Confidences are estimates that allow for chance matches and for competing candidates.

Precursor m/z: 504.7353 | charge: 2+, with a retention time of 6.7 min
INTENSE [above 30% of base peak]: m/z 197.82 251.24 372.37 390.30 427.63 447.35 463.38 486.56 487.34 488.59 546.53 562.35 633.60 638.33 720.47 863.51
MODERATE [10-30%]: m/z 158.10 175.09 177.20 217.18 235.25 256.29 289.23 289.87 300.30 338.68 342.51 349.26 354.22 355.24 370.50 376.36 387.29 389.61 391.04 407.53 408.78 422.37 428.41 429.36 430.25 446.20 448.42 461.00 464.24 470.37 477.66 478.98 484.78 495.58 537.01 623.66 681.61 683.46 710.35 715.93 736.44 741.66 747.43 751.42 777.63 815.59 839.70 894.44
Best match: (ac)-TSSEVSSNR
ID confidence: 0.98
Also possible: none
Monoisotopic mass: 1007.4520 Da; Mass error: +4.0 ppm; Bond coverage: 5 of 8; Precursor neutral mass: 1007.456 Da
What each peak is: y1 (175.09) | y2 (289.23) | y3 (376.36) | y4 (463.38) | y5 (562.35) | b4 (447.35) | b5 (546.53) | b6 (633.60) | b7 (720.47) | b3-H2O (300.30) | b4-H2O (429.36) | b4-H2O iso1 (430.25) | b4 iso1 (448.42) | y4 iso1 (464.24)

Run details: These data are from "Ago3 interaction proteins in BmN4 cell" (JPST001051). The sample was obtained from Bombyx mori. For digestion, trypsin was used. The mass spectrometer used was LTQ Orbitrap Velos, with CID as the fragmentation method. Fragment m/z values are accurate only to about 0.5.